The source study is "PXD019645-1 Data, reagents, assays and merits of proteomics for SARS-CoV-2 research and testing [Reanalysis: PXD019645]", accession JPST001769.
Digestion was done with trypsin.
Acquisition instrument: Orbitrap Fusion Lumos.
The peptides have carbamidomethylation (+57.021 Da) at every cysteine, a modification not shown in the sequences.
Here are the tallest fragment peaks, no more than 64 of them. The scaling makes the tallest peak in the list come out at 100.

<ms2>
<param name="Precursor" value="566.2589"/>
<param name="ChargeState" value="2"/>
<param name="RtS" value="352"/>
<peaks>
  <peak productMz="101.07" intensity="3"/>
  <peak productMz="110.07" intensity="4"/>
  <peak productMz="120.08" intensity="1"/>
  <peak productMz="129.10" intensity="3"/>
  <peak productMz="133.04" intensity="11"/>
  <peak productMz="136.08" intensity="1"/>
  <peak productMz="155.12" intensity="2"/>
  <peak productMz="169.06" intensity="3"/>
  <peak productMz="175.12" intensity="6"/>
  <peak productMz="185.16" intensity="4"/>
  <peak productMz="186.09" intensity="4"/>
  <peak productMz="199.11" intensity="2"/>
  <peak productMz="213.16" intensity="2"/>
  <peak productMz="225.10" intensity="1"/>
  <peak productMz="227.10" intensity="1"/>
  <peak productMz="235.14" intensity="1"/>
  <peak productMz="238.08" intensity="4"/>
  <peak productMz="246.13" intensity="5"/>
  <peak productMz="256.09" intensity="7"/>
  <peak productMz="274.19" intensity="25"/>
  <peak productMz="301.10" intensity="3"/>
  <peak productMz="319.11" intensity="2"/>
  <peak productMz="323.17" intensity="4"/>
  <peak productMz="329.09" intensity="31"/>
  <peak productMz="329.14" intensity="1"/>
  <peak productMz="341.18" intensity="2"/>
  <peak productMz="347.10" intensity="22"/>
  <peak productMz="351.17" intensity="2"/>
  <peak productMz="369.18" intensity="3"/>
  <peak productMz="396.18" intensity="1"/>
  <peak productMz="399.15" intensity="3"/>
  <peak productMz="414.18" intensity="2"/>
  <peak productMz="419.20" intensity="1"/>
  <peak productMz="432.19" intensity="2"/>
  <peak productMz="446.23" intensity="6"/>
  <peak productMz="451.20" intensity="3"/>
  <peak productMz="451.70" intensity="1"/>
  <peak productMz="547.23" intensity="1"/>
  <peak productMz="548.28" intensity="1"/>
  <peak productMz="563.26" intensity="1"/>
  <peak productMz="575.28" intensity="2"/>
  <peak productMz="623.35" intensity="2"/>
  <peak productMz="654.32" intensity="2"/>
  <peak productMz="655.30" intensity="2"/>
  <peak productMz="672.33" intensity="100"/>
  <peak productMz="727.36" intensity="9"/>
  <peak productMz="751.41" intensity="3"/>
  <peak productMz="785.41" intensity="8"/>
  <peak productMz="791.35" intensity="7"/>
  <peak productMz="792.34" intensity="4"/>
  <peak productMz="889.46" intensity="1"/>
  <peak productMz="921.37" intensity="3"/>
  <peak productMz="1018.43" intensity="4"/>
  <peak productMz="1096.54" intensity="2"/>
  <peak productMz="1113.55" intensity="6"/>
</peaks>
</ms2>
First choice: EGCIPEGDVR
Reliability: firm
PTMs: only the fixed ones
Calculated monoisotopic mass: 1130.5026 Da
Mass error: +0.6 ppm
Cleavages seen: 6 of 9
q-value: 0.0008
Order not fixed by the main ion series: E1-C3, G7-D8
Peak annotations: immonium C(cam) = 133.04; b2-H2O = 169.06; y1 = 175.12; internal PE-CO = 199.11; internal PE = 227.10; y2 = 274.19; a3 = 319.11; b3-H2O = 329.09; b3 = 347.10; internal PEGD = 399.15; y4 = 446.23; y5 = 575.28; y6-H2O = 654.32; y6-NH3 = 655.30; y6 = 672.33; y7 = 785.41